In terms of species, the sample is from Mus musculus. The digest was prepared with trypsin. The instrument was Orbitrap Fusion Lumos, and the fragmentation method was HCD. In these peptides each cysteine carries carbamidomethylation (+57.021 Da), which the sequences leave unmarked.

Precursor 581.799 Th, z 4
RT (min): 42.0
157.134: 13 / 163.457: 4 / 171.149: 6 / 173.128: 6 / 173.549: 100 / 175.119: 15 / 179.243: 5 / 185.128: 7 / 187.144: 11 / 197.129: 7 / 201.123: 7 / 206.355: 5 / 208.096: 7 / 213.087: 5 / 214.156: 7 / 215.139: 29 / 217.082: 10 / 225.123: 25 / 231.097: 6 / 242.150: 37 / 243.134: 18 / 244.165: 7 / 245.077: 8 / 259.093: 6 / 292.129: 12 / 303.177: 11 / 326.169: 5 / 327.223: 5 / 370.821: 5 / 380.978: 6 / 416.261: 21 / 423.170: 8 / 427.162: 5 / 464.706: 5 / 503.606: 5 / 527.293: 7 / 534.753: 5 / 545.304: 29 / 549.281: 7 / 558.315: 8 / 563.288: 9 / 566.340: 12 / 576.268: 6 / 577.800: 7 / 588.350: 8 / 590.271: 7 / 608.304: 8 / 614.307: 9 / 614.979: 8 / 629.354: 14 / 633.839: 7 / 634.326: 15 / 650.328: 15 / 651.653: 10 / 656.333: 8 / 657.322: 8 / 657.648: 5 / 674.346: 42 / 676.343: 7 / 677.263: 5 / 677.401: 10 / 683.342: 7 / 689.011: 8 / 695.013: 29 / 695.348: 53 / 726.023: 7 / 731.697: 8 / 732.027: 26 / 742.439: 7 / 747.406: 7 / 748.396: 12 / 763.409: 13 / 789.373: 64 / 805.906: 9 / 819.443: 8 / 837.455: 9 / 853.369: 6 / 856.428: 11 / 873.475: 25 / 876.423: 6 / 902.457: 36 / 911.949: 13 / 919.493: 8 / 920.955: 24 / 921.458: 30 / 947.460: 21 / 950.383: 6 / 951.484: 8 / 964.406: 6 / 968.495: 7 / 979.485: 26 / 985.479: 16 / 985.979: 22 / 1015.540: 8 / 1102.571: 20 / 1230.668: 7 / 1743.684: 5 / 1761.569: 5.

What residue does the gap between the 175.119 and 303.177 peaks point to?
Gap of 128.058 observed, consistent with residue mass 128.059 for glutamine (Q).

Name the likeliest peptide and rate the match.
LQLEETDHQKSILDEELQR (prob. 0.99)

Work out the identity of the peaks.
y1	175.119
a2	214.156
b2-NH3	225.123
b2	242.150
y2	303.177
y3	416.261
y4-H2O	527.293
y4	545.304
y15+++	614.307
y5-H2O	656.333
y16+++	657.322
y5	674.346
y17+++	695.013
y17+++ M+1	695.348
y12++	748.396
y6	789.373
y13++	805.906
y14++	856.428
y7	902.457
y15-H2O++	911.949
y15++	920.955
y15++ M+1	921.458
y16++	985.479
y16++ M+1	985.979
y8	1015.540
y9	1102.571
y10	1230.668